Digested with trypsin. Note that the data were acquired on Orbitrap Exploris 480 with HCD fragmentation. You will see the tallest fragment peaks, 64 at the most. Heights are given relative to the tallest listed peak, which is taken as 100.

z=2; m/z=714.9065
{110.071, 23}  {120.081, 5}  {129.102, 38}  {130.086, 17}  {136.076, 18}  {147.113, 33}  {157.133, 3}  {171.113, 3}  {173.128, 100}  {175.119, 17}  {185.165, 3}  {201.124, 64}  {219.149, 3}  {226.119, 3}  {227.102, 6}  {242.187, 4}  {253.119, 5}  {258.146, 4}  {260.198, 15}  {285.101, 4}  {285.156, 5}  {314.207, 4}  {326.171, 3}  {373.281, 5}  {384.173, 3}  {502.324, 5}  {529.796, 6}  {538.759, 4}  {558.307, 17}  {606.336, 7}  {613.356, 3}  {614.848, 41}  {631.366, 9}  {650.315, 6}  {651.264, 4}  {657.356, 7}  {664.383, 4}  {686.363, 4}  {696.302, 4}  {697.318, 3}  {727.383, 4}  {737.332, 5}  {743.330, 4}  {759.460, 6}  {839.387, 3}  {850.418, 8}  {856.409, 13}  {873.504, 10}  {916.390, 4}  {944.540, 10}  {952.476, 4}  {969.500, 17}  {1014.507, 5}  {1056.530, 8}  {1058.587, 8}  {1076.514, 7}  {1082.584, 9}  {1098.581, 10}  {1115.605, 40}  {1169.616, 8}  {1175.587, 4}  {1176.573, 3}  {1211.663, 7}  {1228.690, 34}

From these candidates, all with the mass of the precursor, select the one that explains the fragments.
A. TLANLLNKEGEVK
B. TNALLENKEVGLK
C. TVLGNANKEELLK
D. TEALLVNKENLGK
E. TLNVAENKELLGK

Option C, TVLGNANKEELLK.

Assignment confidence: confident, 99%
Ion assignments:
147.11	y1
260.20	y2
373.28	y3
502.32	y4
631.37	y5
759.46	y6
873.50	y7
944.54	y8
1058.59	y9
529.80	y9^2
1115.61	y10
558.31	y10^2
1228.69	y11
614.85	y11^2
664.38	y12^2
201.12	b2
314.21	b3
1056.53	b10
1169.62	b11
129.10	y1-H2O
130.09	y1-NH3
242.19	y2-H2O
613.36	y5-H2O
1098.58	y10-NH3
1211.66	y11-NH3
606.34	y11-NH3^2
173.13	a2
171.11	internal-LG
258.15	internal-KE
285.16	internal-LGN